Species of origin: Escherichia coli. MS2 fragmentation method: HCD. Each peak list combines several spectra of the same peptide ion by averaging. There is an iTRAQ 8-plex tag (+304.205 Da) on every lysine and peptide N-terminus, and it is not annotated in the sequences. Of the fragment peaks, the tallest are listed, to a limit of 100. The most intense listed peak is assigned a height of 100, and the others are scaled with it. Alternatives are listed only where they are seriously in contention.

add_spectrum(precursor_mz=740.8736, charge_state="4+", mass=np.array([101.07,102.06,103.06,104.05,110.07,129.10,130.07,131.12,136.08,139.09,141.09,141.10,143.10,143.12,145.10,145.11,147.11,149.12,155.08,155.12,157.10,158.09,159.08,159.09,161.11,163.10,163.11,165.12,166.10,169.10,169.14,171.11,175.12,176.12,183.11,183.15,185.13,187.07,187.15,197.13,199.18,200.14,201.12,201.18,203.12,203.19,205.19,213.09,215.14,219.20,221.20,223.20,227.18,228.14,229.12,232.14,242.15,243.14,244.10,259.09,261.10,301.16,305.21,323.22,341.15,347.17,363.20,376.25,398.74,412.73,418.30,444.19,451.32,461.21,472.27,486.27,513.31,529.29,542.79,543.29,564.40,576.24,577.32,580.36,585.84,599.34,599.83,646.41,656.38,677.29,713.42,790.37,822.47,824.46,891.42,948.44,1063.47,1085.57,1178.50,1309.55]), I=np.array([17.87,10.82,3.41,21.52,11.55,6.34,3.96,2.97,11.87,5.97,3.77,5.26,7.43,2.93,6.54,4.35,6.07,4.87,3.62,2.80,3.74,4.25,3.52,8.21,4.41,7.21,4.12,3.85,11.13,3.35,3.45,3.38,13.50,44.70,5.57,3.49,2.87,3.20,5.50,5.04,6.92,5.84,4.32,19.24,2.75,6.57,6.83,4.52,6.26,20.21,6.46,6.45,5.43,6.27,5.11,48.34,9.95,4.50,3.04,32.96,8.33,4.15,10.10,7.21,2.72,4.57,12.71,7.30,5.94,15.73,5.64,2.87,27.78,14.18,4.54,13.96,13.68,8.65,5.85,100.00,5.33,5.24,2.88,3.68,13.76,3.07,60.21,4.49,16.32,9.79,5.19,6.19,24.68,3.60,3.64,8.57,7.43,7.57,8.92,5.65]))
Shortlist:
#1 AHPDVFNILLQVMDN[Deamidated]GTLTDNN[Deamidated]GR (confidence 0.99)
Modifications: deamidation on N15 and deamidation on N22; Molecular formula: C120[13C]7H202N35[15N]O43S; Source protein: ATP-dependent Clp protease ATP-binding subunit ClpA (clpA, P0ABH9); Residues: 569-592; Species: Escherichia coli
Labelled peaks:
* 175.12 = y1+ +R
* 232.14 = y2+ +G
* 347.17 = y3+ +N[Deamidated]
* 461.21 = y4+ +N
* 576.24 = y5+ +D
* 677.29 = y6+ +T
* 790.37 = y7+ +L
* 891.42 = y8+ +T
* 948.44 = y9+ +G
* 1063.47 = y10+ +N[Deamidated]
* 1178.50 = y11+ +D
* 1309.55 = y12+ +M
* 376.25 = b1+ +A
* 513.31 = b2+ +H
* 363.20 = b4++ +PD
* 824.46 = b5+ +V
* 412.73 = b5++
* 486.27 = b6++ +F
* 1085.57 = b7+ +N
* 543.29 = b7++
* 599.83 = b8++ +I
* 656.38 = b9++ +L
* 158.09 = y1-NH3+
* 444.19 = y4-NH3+
* 159.08 = int GT
* 187.15 = int TL-CO
* 197.13 = int TL-H2O
* 199.18 = int IL-CO
* 200.14 = int NI-CO
* 213.09 = int PD
* 215.14 = int TL
* 227.18 = int IL
* 228.14 = int NI
* 242.15 = int LQ
* 101.07 = immonium Q
* 104.05 = immonium M
* 110.07 = immonium H
* 305.21 = whole tag